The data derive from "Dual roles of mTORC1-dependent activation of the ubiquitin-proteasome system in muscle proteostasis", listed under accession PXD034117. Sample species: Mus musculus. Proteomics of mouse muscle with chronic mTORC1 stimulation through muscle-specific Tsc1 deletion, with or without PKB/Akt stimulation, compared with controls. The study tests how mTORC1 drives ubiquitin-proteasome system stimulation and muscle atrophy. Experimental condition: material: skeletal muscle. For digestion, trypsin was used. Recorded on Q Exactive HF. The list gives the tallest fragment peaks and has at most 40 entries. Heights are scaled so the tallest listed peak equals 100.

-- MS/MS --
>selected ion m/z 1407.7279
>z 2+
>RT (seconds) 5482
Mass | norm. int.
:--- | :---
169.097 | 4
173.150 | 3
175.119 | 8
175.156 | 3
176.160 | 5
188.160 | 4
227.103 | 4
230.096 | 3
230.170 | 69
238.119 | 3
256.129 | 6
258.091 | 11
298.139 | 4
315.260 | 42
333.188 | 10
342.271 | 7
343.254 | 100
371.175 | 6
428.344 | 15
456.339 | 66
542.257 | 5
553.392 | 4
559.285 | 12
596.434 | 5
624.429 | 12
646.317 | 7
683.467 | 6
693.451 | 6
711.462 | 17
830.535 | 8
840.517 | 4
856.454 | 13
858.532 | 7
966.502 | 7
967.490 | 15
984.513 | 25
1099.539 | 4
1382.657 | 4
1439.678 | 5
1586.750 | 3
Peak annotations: 175.12 is y1 | 333.19 is y3 | 559.29 is y5 | 646.32 is y6 | 856.45 is y8 | 984.51 is y9 | 1099.54 is y10 | 1382.66 is y13 | 1439.68 is y14 | 1586.75 is y15 | 343.25 is b1 | 456.34 is b2 | 553.39 is b3 | 624.43 is b4 | 711.46 is b5 | 858.53 is b6 | 542.26 is y5-NH3 | 966.50 is y9-H2O | 967.49 is y9-NH3 | 693.45 is b5-H2O | 840.52 is b6-H2O | 315.26 is a1 | 428.34 is a2 | 596.43 is a4 | 683.47 is a5 | 830.54 is a6 | 169.10 is internal-PA | 227.10 is internal-PE | 230.10 is internal-PC[+57.0215]-CO | 238.12 is internal-PAS-H2O | 256.13 is internal-PAS | 258.09 is internal-PC[+57.0215] | 298.14 is internal-PEA | 371.18 is internal-PC[+57.0215]I | 230.17 is whole tag
Interpretation: [+229.1629]-LLPASFPC[+57.0215]IFGPGEDQPLSPEASR (prob. 99%)
Precursor error: +5.4 ppm
Protein: 5-oxoprolinase (Oplah, Q8K010)
Residues: 401-424
Neutral mass: 2813.441 Da
Residues the ladder does not order: P7-I9, P12-E14, P17-L18, P20-E21, A22-S23